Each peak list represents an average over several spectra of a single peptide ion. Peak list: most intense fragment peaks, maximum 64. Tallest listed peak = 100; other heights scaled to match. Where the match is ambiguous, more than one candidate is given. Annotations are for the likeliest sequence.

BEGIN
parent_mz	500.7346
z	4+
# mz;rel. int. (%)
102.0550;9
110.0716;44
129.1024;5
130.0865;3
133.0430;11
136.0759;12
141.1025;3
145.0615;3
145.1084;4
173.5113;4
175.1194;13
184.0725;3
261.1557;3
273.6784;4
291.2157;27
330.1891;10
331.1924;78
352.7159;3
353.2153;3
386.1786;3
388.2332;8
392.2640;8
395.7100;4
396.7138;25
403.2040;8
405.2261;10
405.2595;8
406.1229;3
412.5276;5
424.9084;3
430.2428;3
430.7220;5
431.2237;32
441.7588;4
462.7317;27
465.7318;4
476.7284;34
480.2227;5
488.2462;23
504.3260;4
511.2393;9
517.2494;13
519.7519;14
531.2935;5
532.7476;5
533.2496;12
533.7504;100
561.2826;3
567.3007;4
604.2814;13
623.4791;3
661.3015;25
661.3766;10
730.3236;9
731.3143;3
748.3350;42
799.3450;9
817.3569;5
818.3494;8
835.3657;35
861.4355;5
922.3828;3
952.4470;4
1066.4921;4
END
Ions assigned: y1 = 175.1194, y3 = 403.2040, y4 = 517.2494, y5 = 604.2814, y6 = 661.3015, y7 = 748.3350, y8 = 835.3657, b2^2+ = 273.6784, b3 = 661.3766, b3^2+ = 331.1924, b4^2+ = 396.7138, b5 = 952.4470, b5^2+ = 476.7284, b6 = 1066.4921, b6^2+ = 533.7504, y3-NH3 = 386.1786, y7-H2O = 730.3236, y7-NH3 = 731.3143, y8-H2O = 817.3569, int. SG = 145.0615, int. MC[Carbamidomethyl]N = 406.1229, E immonium = 102.0550, C(cam) immonium = 133.0430, cleaved tag = 145.1084
Proposed sequence: [iTRAQ4plex]-K[iTRAQ4plex]EDMC[Carbamidomethyl]NVSSGSNNNR
Probability: 99%
Lower-ranked matches: nothing close
Mods: an iTRAQ 4-plex tag on the N-terminus, an iTRAQ 4-plex tag on K1 and carbamidomethylation on C5; Elemental formula: C71[13C]6H130N26[15N]2O30S2; Share of listed intensity explained: 57%; Bonds covered: 12 of 14

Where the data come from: Species of origin: Plasmodium falciparum. Fragmentation method: HCD.